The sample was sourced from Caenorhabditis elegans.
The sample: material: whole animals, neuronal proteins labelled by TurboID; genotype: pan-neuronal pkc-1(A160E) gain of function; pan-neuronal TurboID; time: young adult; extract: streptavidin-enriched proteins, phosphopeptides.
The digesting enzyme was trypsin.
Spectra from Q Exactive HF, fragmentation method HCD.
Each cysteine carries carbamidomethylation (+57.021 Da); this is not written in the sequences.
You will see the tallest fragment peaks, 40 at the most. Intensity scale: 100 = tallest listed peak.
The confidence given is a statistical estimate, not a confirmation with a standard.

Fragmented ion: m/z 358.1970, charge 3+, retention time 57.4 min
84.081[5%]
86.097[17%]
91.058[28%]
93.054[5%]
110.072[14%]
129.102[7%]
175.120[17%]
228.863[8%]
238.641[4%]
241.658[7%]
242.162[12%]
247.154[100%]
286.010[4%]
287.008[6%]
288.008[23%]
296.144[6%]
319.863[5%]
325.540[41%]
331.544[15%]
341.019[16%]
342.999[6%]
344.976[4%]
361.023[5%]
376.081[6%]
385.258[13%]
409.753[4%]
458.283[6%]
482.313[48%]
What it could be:
1. RPRT[Phospho]PPLR (confident, 99%)
Chemical formula: C43H78N17O13P | Intensity explained: 59% | Backbone bonds with an ion: 3 of 7 | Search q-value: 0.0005 | Species: Caenorhabditis elegans | Measured neutral mass: 1071.569 Da | Order not fixed by the main ion series: R1-T4, P6-L7
Peaks accounted for:
84.081[5%] (?)
86.097[17%] (imm L/I)
91.058[28%] (?)
93.054[5%] (?)
110.072[14%] (?)
129.102[7%] (?)
175.120[17%] (y1+)
228.863[8%] (?)
238.641[4%] (?)
241.658[7%] (y4++)
242.162[12%] (?)
247.154[100%] (b4-H3PO4++)
286.010[4%] (?)
287.008[6%] (?)
288.008[23%] (?)
296.144[6%] (b4++)
319.863[5%] (?)
325.540[41%] (parent-H3PO4+++)
331.544[15%] (?)
341.019[16%] (?)
342.999[6%] (?)
344.976[4%] (?)
361.023[5%] (?)
376.081[6%] (?)
385.258[13%] (y3+)
409.753[4%] (y7-H3PO4++)
458.283[6%] (?)
482.313[48%] (y4+)